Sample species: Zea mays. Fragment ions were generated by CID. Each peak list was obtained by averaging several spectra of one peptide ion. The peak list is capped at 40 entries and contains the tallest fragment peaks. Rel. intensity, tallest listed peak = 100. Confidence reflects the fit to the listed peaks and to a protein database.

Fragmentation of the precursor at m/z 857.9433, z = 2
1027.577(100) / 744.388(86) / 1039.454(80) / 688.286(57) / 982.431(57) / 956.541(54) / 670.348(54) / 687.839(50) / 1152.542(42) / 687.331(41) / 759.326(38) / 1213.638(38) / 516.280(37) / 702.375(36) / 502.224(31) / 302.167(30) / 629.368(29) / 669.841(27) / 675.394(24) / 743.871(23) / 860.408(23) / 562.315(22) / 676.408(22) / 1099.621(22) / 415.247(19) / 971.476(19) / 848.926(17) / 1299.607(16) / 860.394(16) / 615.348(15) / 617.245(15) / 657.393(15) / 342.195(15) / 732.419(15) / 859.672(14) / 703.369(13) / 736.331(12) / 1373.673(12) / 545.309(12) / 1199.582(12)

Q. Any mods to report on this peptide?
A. Yes: carbamidomethylation on C4 and deamidation on N5.

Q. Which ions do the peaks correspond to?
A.
342.195  b3
502.224  b4
516.280  y6
617.245  b5
629.368  y7
687.331  y14(2+)
687.839  y14(2+)+i
688.286  b6
743.871  y15(2+)
744.388  y8
759.326  b7
848.926  precursor-18(2+)
956.541  y10
971.476  b9
1027.577  y11
1199.582  b11
1213.638  y13
1373.673  y14

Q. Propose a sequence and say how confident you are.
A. LDIC(+57.02)N(+0.98)AAVIDLGAAAAR
Match confidence: confident

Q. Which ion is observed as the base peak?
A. Assignment for m/z 1027.577: y11, i.e. the last 11 residues (AVIDLGAAAAR), charge 1+.

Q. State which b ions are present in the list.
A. b3, b4, b5, b6, b7, b9 and b11.